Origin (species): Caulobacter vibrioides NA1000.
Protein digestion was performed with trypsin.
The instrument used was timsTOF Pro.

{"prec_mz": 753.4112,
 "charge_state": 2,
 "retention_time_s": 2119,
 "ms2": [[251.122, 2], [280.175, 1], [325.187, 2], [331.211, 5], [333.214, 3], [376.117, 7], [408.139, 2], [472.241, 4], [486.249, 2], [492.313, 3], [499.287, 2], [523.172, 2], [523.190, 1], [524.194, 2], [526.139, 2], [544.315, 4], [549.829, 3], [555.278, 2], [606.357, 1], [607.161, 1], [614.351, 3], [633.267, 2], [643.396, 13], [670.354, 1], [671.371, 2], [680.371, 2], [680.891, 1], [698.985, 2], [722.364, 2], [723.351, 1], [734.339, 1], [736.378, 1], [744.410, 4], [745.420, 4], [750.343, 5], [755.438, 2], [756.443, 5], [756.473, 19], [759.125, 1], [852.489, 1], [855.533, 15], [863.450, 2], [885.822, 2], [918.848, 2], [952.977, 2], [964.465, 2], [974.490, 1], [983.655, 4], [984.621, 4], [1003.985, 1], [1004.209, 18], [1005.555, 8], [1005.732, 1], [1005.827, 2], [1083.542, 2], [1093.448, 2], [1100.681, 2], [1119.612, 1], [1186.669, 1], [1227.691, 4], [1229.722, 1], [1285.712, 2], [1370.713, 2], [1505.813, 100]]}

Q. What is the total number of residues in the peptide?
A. 13 residues.

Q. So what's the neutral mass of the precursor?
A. That works out to 1504.808 Da: (m/z − 1.00728) × 2.

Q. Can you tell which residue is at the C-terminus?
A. That is arginine (R).

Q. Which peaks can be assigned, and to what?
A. 331.211 y(3) +GVR, 544.315 y(5) +NV, 643.396 y(6) +V, 756.473 y(7) +L, 855.533 y(8) +V, 983.655 y(9) +K, 492.313 y(9)^2, 549.829 y(10)^2 +D, 1227.691 y(11) +E, 614.351 y(11)^2, 523.190 b(4), 750.343 b(6) +KV, 863.450 b(7) +L, 671.371 y(12)-NH3^2, 633.267 b(5)-H2O, 251.122 a(2), 744.410 parent-H2O^2, 376.117 int(MED)

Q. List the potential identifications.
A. FMEDKVLVNVGVR, probability 99%

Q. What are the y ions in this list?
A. y3, y5, y6, y7, y8, y9, y10 and y11.

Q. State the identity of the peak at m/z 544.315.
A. At m/z 544.315 the ion is y(5), which denotes the last 5 residues (NVGVR), charge 1+.